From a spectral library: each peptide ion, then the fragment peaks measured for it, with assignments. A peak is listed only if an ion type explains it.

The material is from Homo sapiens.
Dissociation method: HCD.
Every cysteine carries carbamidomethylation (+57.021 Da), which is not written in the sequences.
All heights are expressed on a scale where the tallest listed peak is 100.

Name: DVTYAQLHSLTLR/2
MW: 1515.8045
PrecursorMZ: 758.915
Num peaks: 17
136.076 87 immonium Y
175.120 42 y1
187.109 38 a2
215.104 29 b2
298.142 37 b3-H2O
313.189 27 internal AQL
316.153 39 b3
336.158 11 internal TYA
461.208 27 b4-H2O
519.810 23 y9++
589.371 53 y5
651.870 44 y11++
726.431 100 y6
839.523 56 y7
967.568 58 y8
1038.615 64 y9
1201.675 37 y10
Estimated confidence: firm

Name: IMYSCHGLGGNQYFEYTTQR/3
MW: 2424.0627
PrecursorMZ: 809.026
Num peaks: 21
101.071 20 immonium Q
102.055 11 immonium E
104.053 10 immonium M
110.071 12 immonium H
120.081 39 immonium F
136.075 100 immonium Y
175.119 17 y1
217.137 84 a2
245.131 38 b2
277.116 13 internal FE
404.224 14 y3
505.273 31 y4
659.787 25 b12++
668.336 56 y5
797.379 62 y6
944.445 88 y7
1082.465 14 y18-NH3++
1090.978 27 y18++
1107.500 45 y8
1190.496 10 b11
1318.558 14 b12
Estimated confidence: firm

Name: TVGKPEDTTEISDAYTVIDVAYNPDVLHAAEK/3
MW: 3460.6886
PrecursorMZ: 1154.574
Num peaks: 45
129.103 20 y1-H2O
136.076 12 immonium Y
173.130 20 a2
186.124 63 internal GK
201.124 16 b2
258.146 4 b3
328.188 9 internal VID
347.193 14 y3
386.242 11 b4
418.231 18 y4
429.234 4 internal TVID
490.265 12 y9++
547.282 8 y10++
555.290 32 y5
612.341 5 b6
668.377 20 y6
673.269 4 internal PEDTTE
678.321 11 b13-H2O++
687.331 16 b13++
722.843 20 b14++
767.446 15 y7
804.374 10 b15++
828.416 11 b8
845.889 35 b16-H2O++
854.903 14 b16++
882.463 4 y8
895.439 17 b17-H2O++
904.437 5 b17++
979.525 100 y9
1018.484 18 b19++
1040.484 5 b10-H2O
1058.505 20 b10
1093.567 56 y10
1171.596 27 b11
1256.631 71 y11
1327.671 78 y12
1373.642 5 b13
1426.720 23 y13
1444.681 16 b14
1538.736 18 y28++
1541.758 44 y14
1607.748 14 b15
1654.863 33 y15
1807.867 5 b17
1854.979 4 y17
Estimated confidence: firm

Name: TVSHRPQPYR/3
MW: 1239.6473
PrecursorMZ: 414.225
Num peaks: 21
173.129 45 a2
175.120 5 y1
201.124 6 b2
225.099 3 internal SH
318.509 2 y7+++
318.842 2 y7+++ iso1
347.519 6 y8+++
380.542 2 y9+++
381.202 4 internal SHR
408.221 3 parent-H2O+++
408.729 4 y6++
418.209 2 y3-NH3
435.237 3 y3
468.745 1 y7-NH3++
477.259 9 y7++
511.771 3 y8-H2O++
512.263 6 y8-NH3++
520.776 100 y8++
570.309 8 y9++
660.349 12 y5
799.427 2 y6-NH3
Estimated confidence: firm

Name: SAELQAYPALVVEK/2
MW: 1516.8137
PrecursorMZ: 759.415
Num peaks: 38
101.071 9 immonium Q
102.055 22 immonium E
129.102 11 y1-H2O
130.086 7 y1-NH3
131.082 42 a2
136.076 12 immonium Y
141.102 5 internal PA-CO
147.113 14 y1
159.076 92 b2
169.097 15 internal PA
200.103 6 internal QA
201.087 10 internal AE
215.139 12 internal EL-CO
225.123 10 internal EL-H2O
242.150 18 internal LQ
243.134 10 internal EL
258.145 11 y2-H2O
276.155 12 y2
282.181 29 internal PAL
288.119 100 b3
313.186 8 internal LQA
332.160 6 internal AYP
363.166 8 internal QAY
375.224 24 y3
381.249 35 internal PALV
383.192 6 b4-H2O
401.203 15 b4
403.197 6 internal AYPA
445.245 5 internal YPAL
474.292 20 y4
480.318 14 internal PALVV
587.376 12 y5
609.360 9 internal PALVVE
755.466 85 y7
918.529 34 y8
989.567 37 y9
1100.599 12 y10-NH3
1117.623 12 y10
Estimated confidence: firm

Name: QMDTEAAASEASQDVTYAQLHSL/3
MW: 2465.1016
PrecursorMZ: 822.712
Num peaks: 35
110.072 15 immonium H
136.076 15 immonium Y
199.072 21 internal DT-H2O
201.088 14 internal EA
216.099 23 internal SQ
217.083 18 internal DT
244.094 22 internal QD
251.151 17 internal LH
288.119 14 internal ASE
331.126 28 internal SQD
338.183 21 y3-H2O
356.194 63 y3
459.156 17 b4-NH3
469.279 25 y4
579.325 15 y5-H2O
580.315 17 y5-NH3
588.196 16 b5-NH3
597.339 31 y5
658.251 14 b6-H2O
659.237 20 b6-NH3
668.376 64 y6
676.260 26 b6
729.291 26 b7-H2O
730.277 25 b7-NH3
747.301 39 b7
800.325 29 b8-H2O
818.335 42 b8
831.442 53 y7
887.356 21 b9-H2O
914.476 13 y8-H2O
932.486 100 y8
1016.395 16 b10-H2O
1031.556 30 y9
1146.585 41 y10
1361.673 16 y12
Estimated confidence: firm